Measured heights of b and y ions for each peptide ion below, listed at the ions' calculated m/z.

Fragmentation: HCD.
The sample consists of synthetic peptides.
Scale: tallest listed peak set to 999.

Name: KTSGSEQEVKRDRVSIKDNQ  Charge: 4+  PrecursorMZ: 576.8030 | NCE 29
peak 147.076 / 158 y1+ | peak 261.119 / 53 y2+ | peak 572.311 / 579 y14+++ | peak 663.343 / 53 y17+++ | peak 682.031 / 105 b18+++
peak 692.354 / 579 y18+++ | peak 720.045 / 315 b19+++ | peak 726.037 / 999 y19+++

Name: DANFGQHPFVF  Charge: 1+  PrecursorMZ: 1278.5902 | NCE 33
peak 187.071 / 120 b2+ | peak 265.155 / 100 y2+ | peak 301.114 / 559 b3+ | peak 448.183 / 569 b4+ | peak 505.204 / 350 b5+
peak 509.276 / 200 y4+ | peak 633.263 / 400 b6+ | peak 646.335 / 200 y5+ | peak 770.322 / 999 b7+ | peak 867.374 / 70 b8+
peak 1014.443 / 60 b9+

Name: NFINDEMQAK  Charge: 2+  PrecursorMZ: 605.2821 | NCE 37
peak 147.113 / 999 y1+ | peak 218.150 / 380 y2+ | peak 262.119 / 699 b2+ | peak 346.208 / 420 y3+ | peak 375.203 / 350 b3+
peak 477.249 / 529 y4+ | peak 606.292 / 360 y5+ | peak 721.319 / 290 y6+ | peak 835.361 / 819 y7+ | peak 948.445 / 509 y8+

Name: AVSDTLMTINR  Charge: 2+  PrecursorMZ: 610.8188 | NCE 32
peak 171.113 / 450 b2+ | peak 175.119 / 110 y1+ | peak 258.145 / 70 b3+ | peak 289.162 / 100 y2+ | peak 373.172 / 40 b4+
peak 402.246 / 110 y3+ | peak 474.219 / 60 b5+ | peak 503.294 / 380 y4+ | peak 587.304 / 30 b6+ | peak 634.334 / 719 y5+
peak 747.418 / 350 y6+ | peak 848.466 / 320 y7+ | peak 963.493 / 210 y8+ | peak 1050.525 / 999 y9+

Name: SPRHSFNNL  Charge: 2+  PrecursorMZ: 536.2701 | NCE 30
peak 132.102 / 50 y1+ | peak 246.145 / 120 y2+ | peak 283.146 / 60 b5++ | peak 341.193 / 100 b3+ | peak 356.680 / 90 b6++
peak 360.188 / 50 y3+ | peak 413.701 / 629 b7++ | peak 470.723 / 999 b8++ | peak 478.252 / 200 b4+ | peak 492.754 / 40 y8++
peak 507.256 / 20 y4+ | peak 565.284 / 200 b5+ | peak 712.353 / 320 b6+ | peak 731.347 / 40 y6+ | peak 826.395 / 350 b7+
peak 887.448 / 20 y7+ | peak 940.438 / 60 b8+

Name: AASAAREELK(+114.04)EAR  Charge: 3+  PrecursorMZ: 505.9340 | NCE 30
peak 143.081 / 120 b2+ | peak 175.119 / 30 y1+ | peak 230.114 / 20 b3+ | peak 246.156 / 40 y2+ | peak 375.199 / 30 y3+
peak 572.807 / 20 y8++ | peak 608.326 / 120 y9++ | peak 617.337 / 50 y4+ | peak 643.844 / 200 y10++ | peak 671.341 / 30 b12++
peak 687.360 / 999 y11++ | peak 722.879 / 190 y12++ | peak 730.421 / 20 y5+ | peak 786.374 / 10 b8+

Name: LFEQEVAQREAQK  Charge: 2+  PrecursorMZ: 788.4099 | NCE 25
peak 147.113 / 350 y1+ | peak 261.160 / 240 b2+ | peak 275.171 / 90 y2+ | peak 346.208 / 270 y3+ | peak 390.202 / 140 b3+
peak 518.261 / 150 b4+ | peak 593.812 / 509 y10++ | peak 631.352 / 519 y5+ | peak 647.304 / 320 b5+ | peak 651.328 / 80 b11++
peak 658.334 / 999 y11++ | peak 715.357 / 360 b12++ | peak 731.868 / 460 y12++ | peak 746.372 / 260 b6+ | peak 759.411 / 230 y6+
peak 830.448 / 739 y7+ | peak 929.516 / 599 y8+ | peak 1058.559 / 410 y9+ | peak 1101.569 / 230 b9+ | peak 1186.617 / 110 y10+
peak 1230.611 / 310 b10+ | peak 1301.648 / 450 b11+ | peak 1315.660 / 90 y11+ | peak 1429.707 / 450 b12+

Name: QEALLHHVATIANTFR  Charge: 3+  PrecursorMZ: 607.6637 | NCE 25
peak 175.119 / 35 y1+ | peak 258.108 / 158 b2+ | peak 322.187 / 35 y2+ | peak 329.146 / 53 b3+ | peak 361.203 / 53 y6++
peak 415.219 / 105 b7++ | peak 423.235 / 53 y3+ | peak 464.754 / 140 b8++ | peak 500.272 / 123 b9++ | peak 537.278 / 245 y4+
peak 550.796 / 158 b10++ | peak 565.309 / 333 y10++ | peak 607.338 / 981 b11++ | peak 608.315 / 999 y5+ | peak 633.839 / 350 y11++
peak 642.857 / 35 b12++ | peak 690.381 / 228 y12++ | peak 692.373 / 35 b6+ | peak 721.399 / 228 y6+ | peak 746.923 / 158 y13++
peak 782.441 / 754 y14++ | peak 822.447 / 438 y7+ | peak 829.432 / 35 b7+ | peak 846.963 / 140 y15++ | peak 893.484 / 666 y8+
peak 992.552 / 210 y9+ | peak 1129.611 / 53 y10+

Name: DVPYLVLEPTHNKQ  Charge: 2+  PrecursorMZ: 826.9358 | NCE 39
peak 147.076 / 164 y1+ | peak 215.103 / 233 b2+ | peak 275.171 / 150 y2+ | peak 312.155 / 424 b3+ | peak 389.214 / 233 y3+
peak 475.219 / 164 b4+ | peak 526.273 / 493 y4+ | peak 588.303 / 219 b5+ | peak 627.321 / 150 y5+ | peak 687.371 / 41 b6+
peak 724.374 / 999 y6+ | peak 853.416 / 123 y7+ | peak 966.500 / 260 y8+ | peak 1065.569 / 219 y9+ | peak 1178.653 / 137 y10+

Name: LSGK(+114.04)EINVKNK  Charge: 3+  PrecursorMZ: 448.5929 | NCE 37
peak 147.113 / 250 y1+ | peak 201.123 / 210 b2+ | peak 258.145 / 30 b3+ | peak 261.156 / 999 y2+ | peak 315.166 / 100 b5++
peak 389.251 / 639 y3+ | peak 488.319 / 290 y4+ | peak 500.283 / 40 b4+ | peak 543.817 / 210 y8++ | peak 602.362 / 619 y5+
peak 615.844 / 100 y10++ | peak 629.325 / 220 b5+ | peak 715.446 / 420 y6+ | peak 844.489 / 629 y7+

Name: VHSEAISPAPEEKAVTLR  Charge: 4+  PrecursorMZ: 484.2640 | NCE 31
peak 175.119 / 40 y1+ | peak 237.135 / 150 b2+ | peak 288.203 / 10 y2+ | peak 324.167 / 30 b3+ | peak 344.229 / 20 y6++
peak 348.201 / 30 y9+++ | peak 362.685 / 50 b7++ | peak 389.251 / 80 y3+ | peak 404.231 / 120 y11+++ | peak 408.751 / 30 y7++
peak 433.242 / 20 y12+++ | peak 453.209 / 50 b4+ | peak 473.272 / 30 y8++ | peak 488.319 / 90 y4+ | peak 521.798 / 999 y9++
peak 524.246 / 450 b5+ | peak 557.317 / 230 y10++ | peak 559.356 / 180 y5+ | peak 605.843 / 290 y11++ | peak 637.330 / 180 b6+
peak 649.359 / 160 y12++ | peak 687.451 / 90 y6+ | peak 724.362 / 50 b7+ | peak 816.494 / 150 y7+ | peak 945.536 / 70 y8+
peak 1042.589 / 180 y9+ | peak 1113.626 / 30 y10+

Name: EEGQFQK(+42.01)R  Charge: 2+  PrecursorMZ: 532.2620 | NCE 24
peak 175.119 / 220 y1+ | peak 259.092 / 180 b2+ | peak 310.679 / 30 y4++ | peak 345.224 / 380 y2+ | peak 374.709 / 60 y5++
peak 403.219 / 200 y6++ | peak 444.173 / 50 b4+ | peak 467.741 / 30 y7++ | peak 473.283 / 589 y3+ | peak 591.241 / 30 b5+
peak 620.352 / 999 y4+ | peak 748.410 / 70 y5+ | peak 805.432 / 509 y6+ | peak 889.405 / 10 b7+ | peak 934.474 / 10 y7+